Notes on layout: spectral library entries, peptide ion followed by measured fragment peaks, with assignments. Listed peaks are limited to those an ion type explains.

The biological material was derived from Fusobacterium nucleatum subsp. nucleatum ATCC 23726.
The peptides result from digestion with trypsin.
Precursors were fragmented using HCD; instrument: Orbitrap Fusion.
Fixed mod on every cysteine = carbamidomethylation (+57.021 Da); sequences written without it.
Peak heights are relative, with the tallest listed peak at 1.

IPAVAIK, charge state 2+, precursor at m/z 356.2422
84.081,0.18 = imm K-NH3
86.096,1.00 = imm L/I
129.102,0.27 = y1-H2O
130.086,0.24 = y1-NH3
147.113,0.32 = y1
183.149,0.04 = a2
211.144,0.03 = b2
242.150,0.21 = internal AVA
242.187,0.02 = y2-H2O
260.197,0.13 = y2
268.166,0.38 = internal PAV
282.181,0.02 = b3
299.700,0.05 = y6++
331.234,0.13 = y3
339.203,0.38 = internal PAVA
424.292,0.02 = a5
430.303,0.08 = y4
452.287,0.02 = b5
501.340,0.13 = y5
598.392,0.03 = y6
P(correct): 99%